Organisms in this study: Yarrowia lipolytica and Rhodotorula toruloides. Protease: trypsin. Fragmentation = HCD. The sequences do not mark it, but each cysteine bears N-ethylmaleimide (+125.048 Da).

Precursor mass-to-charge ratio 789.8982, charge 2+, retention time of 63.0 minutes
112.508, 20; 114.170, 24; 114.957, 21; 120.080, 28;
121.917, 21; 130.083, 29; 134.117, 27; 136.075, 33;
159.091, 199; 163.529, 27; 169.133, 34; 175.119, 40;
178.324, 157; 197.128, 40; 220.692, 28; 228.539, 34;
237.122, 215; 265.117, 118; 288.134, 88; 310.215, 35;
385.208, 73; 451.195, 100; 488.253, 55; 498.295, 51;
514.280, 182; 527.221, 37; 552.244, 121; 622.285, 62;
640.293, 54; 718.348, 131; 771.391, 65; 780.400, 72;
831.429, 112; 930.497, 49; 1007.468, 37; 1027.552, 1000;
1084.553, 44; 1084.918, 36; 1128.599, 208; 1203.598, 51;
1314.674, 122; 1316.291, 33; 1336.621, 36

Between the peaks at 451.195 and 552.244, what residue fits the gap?
Peak-to-peak difference 101.049; matches threonine (T), residue mass 101.048.

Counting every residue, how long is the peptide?
Number of residues: 13.

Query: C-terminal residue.
That is arginine (R).

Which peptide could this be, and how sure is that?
{"TYWTPVLTEAQNR": 0.99}

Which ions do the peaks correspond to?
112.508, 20 [?]; 114.170, 24 [?]; 114.957, 21 [?]; 120.080, 28 [?];
121.917, 21 [?]; 130.083, 29 [?]; 134.117, 27 [?]; 136.075, 33 [imm(Y)];
159.091, 199 [imm(W)]; 163.529, 27 [?]; 169.133, 34 [internal PV-CO]; 175.119, 40 [y1];
178.324, 157 [?]; 197.128, 40 [internal PV]; 220.692, 28 [?]; 228.539, 34 [?];
237.122, 215 [a2]; 265.117, 118 [b2]; 288.134, 88 [internal WT]; 310.215, 35 [?];
385.208, 73 [?]; 451.195, 100 [b3]; 488.253, 55 [y4]; 498.295, 51 [?];
514.280, 182 [y9 2+]; 527.221, 37 [?]; 552.244, 121 [b4]; 622.285, 62 [?];
640.293, 54 [?]; 718.348, 131 [y6]; 771.391, 65 [?]; 780.400, 72 [?];
831.429, 112 [y7]; 930.497, 49 [y8]; 1007.468, 37 [?]; 1027.552, 1000 [y9];
1084.553, 44 [?]; 1084.918, 36 [?]; 1128.599, 208 [y10]; 1203.598, 51 [?];
1314.674, 122 [y11]; 1316.291, 33 [?]; 1336.621, 36 [?]

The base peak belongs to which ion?
Peak m/z 1027.552 -> y9: the last 9 residues (PVLTEAQNR), charge 1+.

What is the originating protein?
C6 transcription factor (Rt10032_c11g4536, A0A511KJH9, Rhodotorula toruloides), residues 761 to 773 (not unique: other genes encoding it, 2).

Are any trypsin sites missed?
No missed cleavages.

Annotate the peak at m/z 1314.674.
The ion y11 gives the peak at m/z 1314.674; it corresponds to the last 11 residues (WTPVLTEAQNR), charge 1+.